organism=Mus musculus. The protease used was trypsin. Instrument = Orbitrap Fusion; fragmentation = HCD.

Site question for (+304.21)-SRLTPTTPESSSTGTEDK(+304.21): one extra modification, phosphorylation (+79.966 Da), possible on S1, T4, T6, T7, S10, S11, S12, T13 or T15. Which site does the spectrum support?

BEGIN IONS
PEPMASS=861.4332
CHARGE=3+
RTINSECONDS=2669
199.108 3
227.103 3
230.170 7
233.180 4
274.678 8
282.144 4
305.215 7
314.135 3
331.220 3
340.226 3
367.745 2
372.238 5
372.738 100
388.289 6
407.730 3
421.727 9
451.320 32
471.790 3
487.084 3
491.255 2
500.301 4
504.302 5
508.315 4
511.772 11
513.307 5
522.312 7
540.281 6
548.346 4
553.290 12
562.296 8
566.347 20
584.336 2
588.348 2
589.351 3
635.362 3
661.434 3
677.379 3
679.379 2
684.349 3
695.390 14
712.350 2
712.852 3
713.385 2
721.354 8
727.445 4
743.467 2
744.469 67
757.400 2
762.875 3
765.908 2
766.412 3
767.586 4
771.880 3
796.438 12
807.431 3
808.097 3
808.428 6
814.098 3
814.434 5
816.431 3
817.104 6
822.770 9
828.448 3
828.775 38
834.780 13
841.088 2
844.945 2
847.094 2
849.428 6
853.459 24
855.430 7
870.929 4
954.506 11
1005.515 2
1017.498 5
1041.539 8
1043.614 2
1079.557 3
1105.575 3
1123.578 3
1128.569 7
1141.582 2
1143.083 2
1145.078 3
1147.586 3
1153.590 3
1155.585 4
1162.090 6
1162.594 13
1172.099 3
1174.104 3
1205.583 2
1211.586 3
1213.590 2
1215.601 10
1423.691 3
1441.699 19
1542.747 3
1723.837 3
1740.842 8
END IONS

Supporting ion data: b4++ at 421.727, y14++ at 870.929 and y14 at 1740.842. Fit: T4, not T6. It is T4, and not S1, that fits b2++ at 274.678, b3++ at 331.220 and b3 at 661.434. A modification at T4 accounts for b4++ at 421.727, y14++ at 870.929 and y14 at 1740.842, whereas one at T7 does not. The site turns out to be T4: (+304.21)-SRLT(+79.97)PTTPESSSTGTEDK(+304.21).

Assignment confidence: secure, 99%
Interpreted peaks: 451.320 y1 | 566.347 y2 | 695.390 y3 | 796.438 y4 | 853.459 y5 | 954.506 y6 | 1041.539 y7 | 1128.569 y8 | 1215.601 y9 | 1441.699 y11 | 721.354 y11++ | 1542.747 y12 | 771.880 y12++ | 1740.842 y14 | 870.929 y14++ | 548.346 b2 | 274.678 b2++ | 661.434 b3 | 331.220 b3++ | 421.727 b4++ | 684.349 b9++ | 677.379 y3-H2O | 1423.691 y11-H2O | 712.350 y11-H2O++ | 744.469 b4-H3PO4 | 372.738 b4-H3PO4++ | 471.790 b6-H3PO4++ | 511.772 b6-H2O++ | 1043.614 b7-H3PO4 | 1123.578 b7-H2O | 522.312 b7-H3PO4++ | 562.296 b7-H2O++ | 635.362 b9-H3PO4++ | 762.875 b11-NH3++ | 765.908 b12-H3PO4++ | 816.431 b13-H3PO4++ | 844.945 b14-H3PO4++ | 1017.498 b17-H3PO4++ | 828.775 parent-H3PO4+++ | 855.430 parent-H2O+++ | 199.108 int. PT | 227.103 int. PE | 314.135 int. PES | 305.215 cleaved tag | 712.852 y11-H2O++ M+1 | 766.412 b12-H3PO4++ M+1